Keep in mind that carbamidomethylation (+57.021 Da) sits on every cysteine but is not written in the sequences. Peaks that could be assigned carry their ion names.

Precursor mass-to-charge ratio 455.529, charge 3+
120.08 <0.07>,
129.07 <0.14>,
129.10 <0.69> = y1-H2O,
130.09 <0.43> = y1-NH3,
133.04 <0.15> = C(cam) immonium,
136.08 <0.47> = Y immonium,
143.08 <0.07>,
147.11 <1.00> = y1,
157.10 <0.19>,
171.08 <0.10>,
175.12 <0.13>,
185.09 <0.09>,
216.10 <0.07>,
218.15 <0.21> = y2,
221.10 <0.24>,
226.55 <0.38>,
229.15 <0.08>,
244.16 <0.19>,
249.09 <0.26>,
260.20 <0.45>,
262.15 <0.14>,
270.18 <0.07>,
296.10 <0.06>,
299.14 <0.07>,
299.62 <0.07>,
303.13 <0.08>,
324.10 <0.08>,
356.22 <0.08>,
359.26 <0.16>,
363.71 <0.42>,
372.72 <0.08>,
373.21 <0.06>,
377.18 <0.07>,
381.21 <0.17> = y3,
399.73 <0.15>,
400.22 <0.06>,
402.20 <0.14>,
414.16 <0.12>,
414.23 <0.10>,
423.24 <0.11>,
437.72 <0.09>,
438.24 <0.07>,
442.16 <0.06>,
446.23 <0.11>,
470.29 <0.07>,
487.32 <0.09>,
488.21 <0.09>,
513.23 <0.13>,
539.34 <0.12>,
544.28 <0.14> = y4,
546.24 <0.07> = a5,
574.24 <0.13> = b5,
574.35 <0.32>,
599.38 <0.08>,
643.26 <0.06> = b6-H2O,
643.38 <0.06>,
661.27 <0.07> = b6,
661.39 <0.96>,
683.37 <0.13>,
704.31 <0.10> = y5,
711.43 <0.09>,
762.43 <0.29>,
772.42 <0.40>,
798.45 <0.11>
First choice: MRDNGSCYYAK, probability 0.99
Modified residues: only the fixed ones; Elemental formula: C56H85N17O19S2; Share of listed intensity explained: 32%; Cleavages seen: 6 of 10; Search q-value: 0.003; Observed mass: 1363.565 Da; Specificity: one end was not made by the enzyme; Residues the ladder does not order: M1-G5

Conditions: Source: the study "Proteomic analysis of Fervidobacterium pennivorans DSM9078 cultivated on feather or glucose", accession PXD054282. The sample analysed here came from Fervidobacterium pennivorans DSM 9078. Sample conditions: strain: DSM 9078; genome: CP003260. Enzyme used for proteolysis: trypsin. Mass spectrometer: Orbitrap Exploris 480.